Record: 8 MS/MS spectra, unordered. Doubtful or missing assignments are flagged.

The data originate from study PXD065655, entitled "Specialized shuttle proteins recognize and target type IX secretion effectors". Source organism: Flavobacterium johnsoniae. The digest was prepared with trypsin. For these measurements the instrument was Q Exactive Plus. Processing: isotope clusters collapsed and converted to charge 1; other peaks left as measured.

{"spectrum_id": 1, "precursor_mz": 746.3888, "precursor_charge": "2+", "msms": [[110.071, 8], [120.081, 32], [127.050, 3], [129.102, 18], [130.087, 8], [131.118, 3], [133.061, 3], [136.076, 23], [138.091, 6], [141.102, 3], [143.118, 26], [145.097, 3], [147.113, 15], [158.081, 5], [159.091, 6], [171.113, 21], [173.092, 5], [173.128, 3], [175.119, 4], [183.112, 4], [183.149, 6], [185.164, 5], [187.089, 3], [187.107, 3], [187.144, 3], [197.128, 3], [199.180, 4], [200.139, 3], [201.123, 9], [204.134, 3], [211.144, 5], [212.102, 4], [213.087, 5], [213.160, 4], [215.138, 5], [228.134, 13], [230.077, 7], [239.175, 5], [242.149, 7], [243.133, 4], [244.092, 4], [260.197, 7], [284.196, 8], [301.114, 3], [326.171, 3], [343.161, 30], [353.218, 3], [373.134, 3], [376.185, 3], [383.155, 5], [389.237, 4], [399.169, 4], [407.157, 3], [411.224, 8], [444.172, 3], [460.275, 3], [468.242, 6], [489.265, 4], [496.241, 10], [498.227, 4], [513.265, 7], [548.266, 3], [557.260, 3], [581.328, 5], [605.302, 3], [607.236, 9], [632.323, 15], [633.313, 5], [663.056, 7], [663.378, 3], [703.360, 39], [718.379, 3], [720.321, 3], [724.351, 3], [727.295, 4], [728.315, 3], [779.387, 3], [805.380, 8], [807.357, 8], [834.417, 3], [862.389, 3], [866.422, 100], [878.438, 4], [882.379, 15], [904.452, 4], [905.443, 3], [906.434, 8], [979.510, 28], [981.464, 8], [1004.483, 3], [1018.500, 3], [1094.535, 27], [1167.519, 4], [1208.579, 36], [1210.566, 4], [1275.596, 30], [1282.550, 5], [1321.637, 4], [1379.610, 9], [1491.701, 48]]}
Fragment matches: 129.102 y1-H2O, 130.087 y1-NH3, 136.076 Y immonium, 143.118 a2, 147.113 y1, 171.113 b2, 200.139 internal-LN-CO, 215.138 internal-EI-CO, 228.134 internal-LN, 230.077 internal-ND, 243.133 internal-EI, 244.092 internal-AD[+57.0215], 260.197 y2, 284.196 b3, 343.161 internal-LND, 373.134 internal-D[+57.0215]AE, 389.237 y3, 407.157 internal-YAD[+57.0215], 444.172 internal-AD[+57.0215]AE, 460.275 y4, 496.241 b5-NH3, 513.265 b5, 632.323 y5, 703.360 y6, 866.422 y7, 979.510 y8, 1094.535 y9, 1208.579 y10
Call: GLLNDIYAD[+57.0215]AEIK - 90%
Mods: carbamidomethylation on D9; Order not shown by the fragments: G1-L2

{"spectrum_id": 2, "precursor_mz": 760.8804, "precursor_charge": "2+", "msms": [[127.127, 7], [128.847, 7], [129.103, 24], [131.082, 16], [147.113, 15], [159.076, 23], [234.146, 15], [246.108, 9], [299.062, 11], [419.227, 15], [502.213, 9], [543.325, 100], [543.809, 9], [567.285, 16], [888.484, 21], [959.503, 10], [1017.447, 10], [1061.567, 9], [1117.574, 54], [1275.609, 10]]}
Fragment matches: 129.103 y1-H2O, 131.082 a2, 147.113 y1, 159.076 b2, 234.146 y2, 246.108 b3, 419.227 y4, 888.484 y8, 959.503 y9, 1117.574 y11
Call: SASGTGTANLT[+27.9949]IANSK - 80%; alternatively something else - 20%

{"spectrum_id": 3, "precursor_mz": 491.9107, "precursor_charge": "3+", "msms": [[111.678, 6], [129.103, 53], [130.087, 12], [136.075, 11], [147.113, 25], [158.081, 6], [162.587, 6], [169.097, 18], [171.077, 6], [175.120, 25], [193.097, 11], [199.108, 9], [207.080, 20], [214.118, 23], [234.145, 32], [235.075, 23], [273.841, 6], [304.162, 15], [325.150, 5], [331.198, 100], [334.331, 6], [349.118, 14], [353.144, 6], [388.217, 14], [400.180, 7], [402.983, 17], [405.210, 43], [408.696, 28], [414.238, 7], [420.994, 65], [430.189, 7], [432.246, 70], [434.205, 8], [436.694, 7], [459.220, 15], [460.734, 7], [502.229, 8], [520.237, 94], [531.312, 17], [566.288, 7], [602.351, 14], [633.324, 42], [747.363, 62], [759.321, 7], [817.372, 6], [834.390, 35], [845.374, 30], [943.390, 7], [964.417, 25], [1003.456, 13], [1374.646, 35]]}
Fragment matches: 129.103 y1-H2O, 130.087 y1-NH3, 147.113 y1, 214.118 b2, 234.145 y2, 325.150 b3-H2O, 331.198 y3, 414.238 y4-H2O, 432.246 y4, 436.694 b7^2, 531.312 y5, 566.288 y10^2, 602.351 y6, 1003.456 y9, 1374.646 y12
Call: VNEKDD[+57.0215]NAVTPSK - 35%; alternatively VNEKD[+57.0215]DNAVTPSK - 35%; alternatively something else - 30%
The doubt is over which residue is modified.

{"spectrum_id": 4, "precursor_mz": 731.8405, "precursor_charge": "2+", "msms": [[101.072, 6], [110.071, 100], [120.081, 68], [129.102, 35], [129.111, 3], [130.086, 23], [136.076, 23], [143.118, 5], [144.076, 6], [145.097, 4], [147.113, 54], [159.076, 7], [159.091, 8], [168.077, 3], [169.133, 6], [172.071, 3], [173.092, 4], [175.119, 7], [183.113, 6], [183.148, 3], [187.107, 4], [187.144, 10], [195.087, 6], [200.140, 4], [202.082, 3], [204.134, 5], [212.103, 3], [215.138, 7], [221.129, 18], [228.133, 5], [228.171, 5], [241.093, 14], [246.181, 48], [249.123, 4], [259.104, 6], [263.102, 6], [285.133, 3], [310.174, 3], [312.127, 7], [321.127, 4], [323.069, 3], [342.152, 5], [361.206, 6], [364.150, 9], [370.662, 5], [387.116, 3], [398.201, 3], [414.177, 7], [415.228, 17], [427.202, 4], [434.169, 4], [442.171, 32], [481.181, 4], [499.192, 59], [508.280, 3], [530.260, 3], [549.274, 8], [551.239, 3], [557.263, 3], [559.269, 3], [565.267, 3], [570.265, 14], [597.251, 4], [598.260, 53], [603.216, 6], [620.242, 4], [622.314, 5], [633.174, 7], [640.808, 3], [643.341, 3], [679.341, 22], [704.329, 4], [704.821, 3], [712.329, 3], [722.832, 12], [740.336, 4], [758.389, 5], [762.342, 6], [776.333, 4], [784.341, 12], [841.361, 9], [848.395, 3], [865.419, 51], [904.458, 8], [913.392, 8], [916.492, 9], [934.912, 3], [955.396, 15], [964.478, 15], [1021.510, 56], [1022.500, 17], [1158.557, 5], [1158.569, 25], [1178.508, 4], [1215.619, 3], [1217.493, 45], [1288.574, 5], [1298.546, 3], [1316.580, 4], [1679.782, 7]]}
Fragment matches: 110.071 H immonium, 120.081 F immonium, 129.102 y1-H2O, 130.086 y1-NH3, 144.076 internal-GN-CO, 147.113 y1, 159.091 W immonium, 172.071 internal-GN, 195.087 internal-HG, 228.171 y2-H2O, 246.181 y2, 263.102 internal-FD, 285.133 internal-FH, 361.206 y3, 414.177 a3, 434.169 internal-GNFD, 442.171 b3, 481.181 b4-H2O, 499.192 b4, 508.280 y4, 570.265 a5, 598.260 b5, 622.314 y5, 679.341 y6, 722.832 precursor-H2O^2, 784.341 b6, 841.361 b7, 848.395 y7-NH3, 865.419 y7, 955.396 b8, 964.478 y8, 1021.510 y9, 1158.569 y10, 1217.493 b10, 1288.574 a11, 1298.546 b11-H2O, 1316.580 b11
Call: [+27.9949]-EFHGVWGNFDVK - 90%
Mods: formylation on the N-terminus; Order not shown by the fragments: E1-F2

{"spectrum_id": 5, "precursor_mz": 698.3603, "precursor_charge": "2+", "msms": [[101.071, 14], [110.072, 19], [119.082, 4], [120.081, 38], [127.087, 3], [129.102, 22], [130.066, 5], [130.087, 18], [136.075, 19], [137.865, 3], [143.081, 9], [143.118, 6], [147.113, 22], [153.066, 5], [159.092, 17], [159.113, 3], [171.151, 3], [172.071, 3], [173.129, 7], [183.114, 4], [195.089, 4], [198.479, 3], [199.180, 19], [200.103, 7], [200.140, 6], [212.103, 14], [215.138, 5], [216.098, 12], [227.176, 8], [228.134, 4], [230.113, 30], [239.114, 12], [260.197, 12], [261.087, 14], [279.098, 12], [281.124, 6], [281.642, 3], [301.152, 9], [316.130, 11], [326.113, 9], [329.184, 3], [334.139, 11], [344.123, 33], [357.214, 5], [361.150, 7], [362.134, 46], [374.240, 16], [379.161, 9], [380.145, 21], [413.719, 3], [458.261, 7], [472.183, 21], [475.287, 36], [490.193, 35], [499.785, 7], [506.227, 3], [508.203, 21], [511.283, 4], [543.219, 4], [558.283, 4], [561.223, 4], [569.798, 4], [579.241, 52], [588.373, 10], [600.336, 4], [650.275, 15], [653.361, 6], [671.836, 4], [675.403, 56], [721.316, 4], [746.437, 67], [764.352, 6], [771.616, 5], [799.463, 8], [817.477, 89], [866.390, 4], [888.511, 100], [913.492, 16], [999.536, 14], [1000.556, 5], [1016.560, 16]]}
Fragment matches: 101.071 Q immonium, 129.102 y1-H2O, 130.087 y1-NH3, 136.075 Y immonium, 143.081 internal-AA, 147.113 y1, 200.103 internal-QA, 200.140 internal-NI-CO, 212.103 internal-TQ-H2O, 215.138 internal-IT, 216.098 internal-TN, 228.134 internal-NI, 230.113 internal-TQ, 260.197 y2, 261.087 b2-H2O, 279.098 b2, 301.152 internal-TQA, 329.184 internal-ITN, 357.214 y3-NH3, 362.134 b3-H2O, 374.240 y3, 380.145 b3, 458.261 y4-NH3, 475.287 y4, 490.193 b4-H2O, 499.785 y10-H2O^2, 508.203 b4, 579.241 b5, 588.373 y5, 650.275 b6, 675.403 y6, 721.316 b7, 746.437 y7, 799.463 y8-H2O, 817.477 y8, 888.511 y9
Call: [+27.9949]-YSTQAAASITNIK - 90%
Mods: formylation on the N-terminus; Order not shown by the fragments: Y1-S2

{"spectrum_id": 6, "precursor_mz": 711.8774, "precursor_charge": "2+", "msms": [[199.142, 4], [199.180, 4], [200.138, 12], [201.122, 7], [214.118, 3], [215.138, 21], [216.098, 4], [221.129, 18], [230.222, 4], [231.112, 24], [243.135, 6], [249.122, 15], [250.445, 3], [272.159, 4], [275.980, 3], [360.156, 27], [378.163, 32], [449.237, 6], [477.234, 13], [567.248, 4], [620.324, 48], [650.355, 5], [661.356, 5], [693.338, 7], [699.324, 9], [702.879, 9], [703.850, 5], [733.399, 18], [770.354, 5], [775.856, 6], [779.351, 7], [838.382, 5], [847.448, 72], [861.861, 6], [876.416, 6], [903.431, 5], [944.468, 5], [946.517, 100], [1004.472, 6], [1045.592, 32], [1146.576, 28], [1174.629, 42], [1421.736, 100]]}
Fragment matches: 199.142 internal-VV, 214.118 internal-VN, 221.129 a2, 231.112 b2-H2O, 249.122 b2, 272.159 internal-LGT, 360.156 b3-H2O, 378.163 b3, 449.237 a4, 477.234 b4, 620.324 y6, 702.879 precursor-H2O^2, 733.399 y7, 847.448 y8, 944.468 b9-NH3, 946.517 y9, 1045.592 y10, 1174.629 y11
Call: FTEVVNLGTTS[+27.9949]VK - 45%; alternatively FTEVVNLGTT[+27.9949]SVK - 25%; alternatively FTEVVNLGT[+27.9949]TSVK - 15%
The doubt is over which residue is modified.

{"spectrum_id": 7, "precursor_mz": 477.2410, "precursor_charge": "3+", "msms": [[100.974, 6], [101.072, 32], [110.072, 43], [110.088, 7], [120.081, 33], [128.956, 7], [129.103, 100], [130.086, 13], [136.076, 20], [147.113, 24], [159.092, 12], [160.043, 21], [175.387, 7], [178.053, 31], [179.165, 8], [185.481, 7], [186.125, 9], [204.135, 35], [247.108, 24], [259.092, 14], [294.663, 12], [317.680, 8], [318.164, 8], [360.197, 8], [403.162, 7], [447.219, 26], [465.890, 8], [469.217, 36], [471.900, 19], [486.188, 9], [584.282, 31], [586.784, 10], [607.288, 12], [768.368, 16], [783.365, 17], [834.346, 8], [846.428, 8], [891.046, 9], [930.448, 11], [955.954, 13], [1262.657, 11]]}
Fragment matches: 101.072 Q immonium, 110.072 H immonium, 120.081 F immonium, 129.103 y1-H2O, 130.086 y1-NH3, 147.113 y1, 447.219 y4, 584.282 y5, 586.784 y10^2, 783.365 y7, 846.428 b7, 930.448 y8
Call: KEEIFAQHGD[+57.0215]AK - 70%; alternatively something else - 30%

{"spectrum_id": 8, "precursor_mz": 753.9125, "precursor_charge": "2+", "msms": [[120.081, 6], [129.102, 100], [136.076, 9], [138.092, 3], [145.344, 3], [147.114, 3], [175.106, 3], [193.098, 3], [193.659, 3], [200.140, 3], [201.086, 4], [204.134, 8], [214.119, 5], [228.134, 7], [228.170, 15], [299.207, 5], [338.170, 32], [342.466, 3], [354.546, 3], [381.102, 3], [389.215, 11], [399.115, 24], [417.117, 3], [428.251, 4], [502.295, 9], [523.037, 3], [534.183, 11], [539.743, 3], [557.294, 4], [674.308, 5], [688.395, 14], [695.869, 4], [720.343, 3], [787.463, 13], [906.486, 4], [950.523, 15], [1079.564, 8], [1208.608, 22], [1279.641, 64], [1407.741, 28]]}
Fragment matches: no assignments
Call: no confident match